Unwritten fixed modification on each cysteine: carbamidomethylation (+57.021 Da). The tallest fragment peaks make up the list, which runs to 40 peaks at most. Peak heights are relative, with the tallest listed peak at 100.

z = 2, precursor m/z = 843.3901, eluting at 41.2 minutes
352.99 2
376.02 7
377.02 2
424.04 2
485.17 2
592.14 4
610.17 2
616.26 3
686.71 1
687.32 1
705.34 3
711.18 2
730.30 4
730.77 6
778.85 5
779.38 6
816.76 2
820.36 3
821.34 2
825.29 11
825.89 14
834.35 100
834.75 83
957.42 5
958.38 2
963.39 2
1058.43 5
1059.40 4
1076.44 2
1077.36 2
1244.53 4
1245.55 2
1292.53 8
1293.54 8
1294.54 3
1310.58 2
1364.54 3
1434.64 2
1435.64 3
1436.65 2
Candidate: EPSGAWTHDITDAASK (confidence 0.99)
Calculated mass: 1684.7693 Da
Precursor error: -2.2 ppm
Matched intensity: 56%
Bonds covered: 9 of 15
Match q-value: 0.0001
Residues the ladder does not order: S3-A5, T11-D12, A13-K16
Fragment matches: 376.02 [y4], 592.14 [y6], 705.34 [y7], 820.36 [y8], 957.42 [y9], 1058.43 [y10], 1244.53 [y11], 730.30 [y14^2], 778.85 [y15^2], 1310.58 [b12], 687.32 [y7-18], 424.04 [b5-18], 610.17 [b6-18], 711.18 [b7-18], 963.39 [b9-18], 1076.44 [b10-18], 1292.53 [b12-18], 1364.54 [b13-17], 1434.64 [b14-18], 834.35 [prec-18^2], 377.02 [y4 13C], 821.34 [y8 13C], 958.38 [y9 13C], 1245.55 [y11 13C], 1293.54 [b12-18 13C]

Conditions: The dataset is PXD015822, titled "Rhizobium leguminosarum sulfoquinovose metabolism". The origin of the sample is Rhizobium cf. leguminosarum. Sample conditions: material: whole cell lysate; treatment: sulfoquinovose. Proteolysis: trypsin. Instrument: LTQ Orbitrap Elite (fragmentation by CID). Fragment tolerance: 0.5 m/z.